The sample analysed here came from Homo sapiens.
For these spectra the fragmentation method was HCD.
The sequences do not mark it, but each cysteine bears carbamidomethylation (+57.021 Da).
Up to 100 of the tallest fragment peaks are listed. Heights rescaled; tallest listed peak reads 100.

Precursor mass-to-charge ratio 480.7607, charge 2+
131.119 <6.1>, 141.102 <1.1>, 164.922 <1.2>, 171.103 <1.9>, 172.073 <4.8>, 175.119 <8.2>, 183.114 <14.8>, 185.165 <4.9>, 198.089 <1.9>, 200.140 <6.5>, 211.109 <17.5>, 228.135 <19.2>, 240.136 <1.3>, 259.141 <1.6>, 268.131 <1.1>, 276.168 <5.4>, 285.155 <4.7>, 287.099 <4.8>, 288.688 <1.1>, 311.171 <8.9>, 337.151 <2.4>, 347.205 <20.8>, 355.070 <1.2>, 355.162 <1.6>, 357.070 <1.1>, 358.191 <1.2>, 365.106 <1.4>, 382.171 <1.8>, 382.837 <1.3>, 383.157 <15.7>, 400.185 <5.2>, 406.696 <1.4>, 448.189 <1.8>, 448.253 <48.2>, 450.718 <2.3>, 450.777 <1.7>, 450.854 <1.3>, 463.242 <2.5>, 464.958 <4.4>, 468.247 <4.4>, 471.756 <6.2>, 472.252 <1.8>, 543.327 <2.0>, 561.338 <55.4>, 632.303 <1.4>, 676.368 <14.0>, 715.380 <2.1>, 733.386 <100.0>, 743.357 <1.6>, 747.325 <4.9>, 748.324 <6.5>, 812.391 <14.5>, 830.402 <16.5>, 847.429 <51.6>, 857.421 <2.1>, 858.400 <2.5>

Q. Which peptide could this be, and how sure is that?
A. LNGDLTATR
Reliability: firm

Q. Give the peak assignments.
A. 172.073 (internal-NG); 175.119 (y(1)); 200.140 (a(2)); 211.109 (b(2)-17); 228.135 (b(2)); 259.141 (y(2)-17); 268.131 (b(3)-17); 276.168 (y(2)); 285.155 (b(3)); 287.099 (internal-NGD); 347.205 (y(3)); 358.191 (y(7)-18^2+); 382.171 (b(4)-18); 383.157 (b(4)-17); 400.185 (b(4)); 448.253 (y(4)); 471.756 (parent-18^2+); 472.252 (parent-17^2+); 543.327 (y(5)-18); 561.338 (y(5)); 676.368 (y(6)); 715.380 (y(7)-18); 733.386 (y(7)); 830.402 (y(8)-17); 847.429 (y(8))

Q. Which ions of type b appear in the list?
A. b2, b3 and b4.

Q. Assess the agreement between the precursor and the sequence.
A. Error in ppm: +3.4 (calculated m/z 480.7591).

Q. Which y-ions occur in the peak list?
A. y1, y2, y3, y4, y5, y6, y7 and y8.